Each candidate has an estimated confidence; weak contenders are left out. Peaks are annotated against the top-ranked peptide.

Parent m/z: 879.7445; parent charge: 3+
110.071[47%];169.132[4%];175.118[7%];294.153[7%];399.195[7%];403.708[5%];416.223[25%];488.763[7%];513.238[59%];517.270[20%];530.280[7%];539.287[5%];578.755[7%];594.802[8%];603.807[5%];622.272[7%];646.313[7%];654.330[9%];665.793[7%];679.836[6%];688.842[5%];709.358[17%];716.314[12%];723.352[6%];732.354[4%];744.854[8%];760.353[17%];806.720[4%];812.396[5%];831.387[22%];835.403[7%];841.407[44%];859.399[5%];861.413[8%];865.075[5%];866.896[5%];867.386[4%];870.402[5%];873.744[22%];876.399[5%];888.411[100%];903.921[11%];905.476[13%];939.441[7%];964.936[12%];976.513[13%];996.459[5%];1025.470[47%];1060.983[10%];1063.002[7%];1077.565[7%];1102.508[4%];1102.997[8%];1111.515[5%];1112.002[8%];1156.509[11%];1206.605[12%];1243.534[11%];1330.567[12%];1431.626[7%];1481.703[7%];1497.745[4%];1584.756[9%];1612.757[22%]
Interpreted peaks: 175.118 [y(1) +R]; 416.223 [y(4) +PSG]; 517.270 [y(5) +T]; 646.313 [y(6) +E]; 760.353 [y(7) +N]; 831.387 [y(8) +A]; 888.411 [y(9) +G]; 1025.470 [y(10) +H]; 1156.509 [y(11) +M]; 578.755 [y(11)++]; 1243.534 [y(12) +S]; 622.272 [y(12)++]; 1330.567 [y(13) +S]; 665.793 [y(13)++]; 1431.626 [y(14) +T]; 716.314 [y(14)++]; 964.936 [y(19)++]; 1063.002 [y(21)++ +PV]; 812.396 [y(24)+++ +PGR]; 841.407 [y(25)+++ +S]; 513.238 [b(5)]; 709.358 [b(7) +PV]; 403.708 [b(8)++ +P]; 905.476 [b(9) +V]; 976.513 [b(10) +A]; 488.763 [b(10)++]; 1077.565 [b(11) +T]; 539.287 [b(11)++]; 1206.605 [b(12) +E]; 603.807 [b(12)++]; 654.330 [b(13)++ +T]; 1481.703 [b(15) +SS]; 1612.757 [b(16) +M]; 903.921 [b(18)++ +HG]; 939.441 [b(19)++ +A]; 996.459 [b(20)++ +N]; 1060.983 [b(21)++ +E]; 1111.515 [b(22)++ +T]; 399.195 [y(4)-NH3]; 870.402 [y(9)-H2O]; 530.280 [b(11)-H2O++]; 594.802 [b(12)-H2O++]; 688.842 [b(14)-H2O++]; 732.354 [b(15)-H2O++]; 866.896 [b(17)-NH3++]; 1102.508 [b(22)-H2O++]; 1102.997 [b(22)-NH3++]; 1584.756 [a(16)]; 873.744 [parent-H2O+++]; 110.071 [immonium H]
Proposed peptide: DSPGRPVPVATETSSMHGANETPSGR
Conf.: near certain
PTMs: none
Molecular formula: C107H173N35O41S
Theoretical neutral mass: 2636.2249 Da
Explained intensity: 90%
Bonds covered: 20 of 25
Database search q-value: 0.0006
Protein match: Transforming acidic coiled-coil-containing protein 3 (TACC3, Q9Y6A5)
Species: Homo sapiens
Order taken from the database: P3-R5, P6-V7, P23-G25

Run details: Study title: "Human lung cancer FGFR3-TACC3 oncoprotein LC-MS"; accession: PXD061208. The sample material stems from Homo sapiens. Sample conditions: strain: A549; material: cell lysate immunoprecipitate; extract: anti-FLAG immunoprecipitation. The proteins underwent trypsin digestion. Note that the data were acquired on Orbitrap Exploris 480 with HCD fragmentation.